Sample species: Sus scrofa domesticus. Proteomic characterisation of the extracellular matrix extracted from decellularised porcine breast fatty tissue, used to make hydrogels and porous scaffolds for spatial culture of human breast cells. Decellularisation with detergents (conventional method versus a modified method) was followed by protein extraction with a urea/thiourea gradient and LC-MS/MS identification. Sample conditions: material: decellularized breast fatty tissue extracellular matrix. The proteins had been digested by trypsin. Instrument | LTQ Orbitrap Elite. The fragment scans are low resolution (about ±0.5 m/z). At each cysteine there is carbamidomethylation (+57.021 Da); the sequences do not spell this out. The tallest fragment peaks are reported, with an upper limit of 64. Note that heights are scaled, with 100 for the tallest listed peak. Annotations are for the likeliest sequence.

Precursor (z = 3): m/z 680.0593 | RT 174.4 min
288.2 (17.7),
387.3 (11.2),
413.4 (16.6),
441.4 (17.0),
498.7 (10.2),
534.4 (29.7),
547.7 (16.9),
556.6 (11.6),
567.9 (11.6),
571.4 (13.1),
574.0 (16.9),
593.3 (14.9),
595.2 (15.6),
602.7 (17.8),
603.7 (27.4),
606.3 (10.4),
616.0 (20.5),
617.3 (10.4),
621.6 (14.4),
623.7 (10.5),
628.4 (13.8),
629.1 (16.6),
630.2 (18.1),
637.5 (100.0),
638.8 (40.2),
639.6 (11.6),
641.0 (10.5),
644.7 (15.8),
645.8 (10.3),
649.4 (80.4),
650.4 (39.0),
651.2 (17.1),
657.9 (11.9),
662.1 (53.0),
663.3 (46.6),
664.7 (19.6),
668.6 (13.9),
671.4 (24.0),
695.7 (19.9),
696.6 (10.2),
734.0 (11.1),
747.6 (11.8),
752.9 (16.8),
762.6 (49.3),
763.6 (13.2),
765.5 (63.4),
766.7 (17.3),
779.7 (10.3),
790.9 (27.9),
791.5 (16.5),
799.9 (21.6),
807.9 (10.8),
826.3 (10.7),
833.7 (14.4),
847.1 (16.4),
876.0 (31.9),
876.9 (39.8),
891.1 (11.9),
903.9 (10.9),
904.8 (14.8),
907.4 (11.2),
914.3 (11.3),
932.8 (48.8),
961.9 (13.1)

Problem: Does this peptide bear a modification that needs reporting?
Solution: The answer is no.

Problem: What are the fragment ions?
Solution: 288.2 is y2 | 387.3 is y3 | 534.4 is y4 | 649.4 is y5 | 762.6 is y6 | 637.5 is y12^2+ | 441.4 is b4 | 765.5 is b8 | 567.9 is b12^2+ | 603.7 is b13^2+ | 695.7 is b15^2+ | 752.9 is b16^2+ | 876.0 is b18^2+ | 932.8 is b19^2+ | 413.4 is a4 | 650.4 is y5 isotope | 763.6 is y6 isotope | 766.7 is b8 isotope

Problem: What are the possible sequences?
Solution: LTLLGGPIPNTGAALDFVLR (confidence 99%)

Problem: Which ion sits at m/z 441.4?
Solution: m/z 441.4 is labelled b4, which refers to the first 4 residues (LTLL), charge 1+.